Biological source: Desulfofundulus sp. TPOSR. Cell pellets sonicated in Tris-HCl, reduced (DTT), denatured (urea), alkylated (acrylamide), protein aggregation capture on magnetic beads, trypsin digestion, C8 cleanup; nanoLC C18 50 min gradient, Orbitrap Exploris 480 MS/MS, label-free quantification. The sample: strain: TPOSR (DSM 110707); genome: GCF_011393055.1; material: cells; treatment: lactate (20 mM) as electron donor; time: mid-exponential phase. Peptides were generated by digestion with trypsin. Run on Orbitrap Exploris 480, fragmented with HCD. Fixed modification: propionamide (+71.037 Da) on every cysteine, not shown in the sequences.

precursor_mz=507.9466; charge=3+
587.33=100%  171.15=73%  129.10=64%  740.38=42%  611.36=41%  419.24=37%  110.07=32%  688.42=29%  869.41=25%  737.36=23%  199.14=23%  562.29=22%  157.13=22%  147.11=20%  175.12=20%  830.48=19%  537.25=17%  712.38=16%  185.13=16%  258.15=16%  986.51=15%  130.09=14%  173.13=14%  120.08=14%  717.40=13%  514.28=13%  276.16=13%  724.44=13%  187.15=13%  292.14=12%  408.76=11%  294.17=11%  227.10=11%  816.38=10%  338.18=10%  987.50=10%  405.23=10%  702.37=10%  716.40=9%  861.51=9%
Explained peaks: 175.12 is y1 +R, 419.24 is y3 +PF, 587.33 is y5 +PA, 294.17 is y5(2+), 702.37 is y6 +N(+0.98), 986.51 is y9 +NGI, 562.29 is y10(2+) +H, 199.14 is b2 +VV, 171.15 is a2, 338.18 is TVH internal, 110.07 is imm. H, 120.08 is imm. F
Top hit: VVTVHNGIN(+0.98)PAPFR
Confidence: high, 85%
Alternatives: VVTVHN(+0.98)GINPAPFR [very low, 15%]
Mods: deamidation on N9
Chemical formula: C69H108N20O19
Monoisotopic mass: 1520.8100 Da
Precursor mass error: +5.3 ppm
Share of listed intensity explained: 41%
Observed mass: 1520.818 Da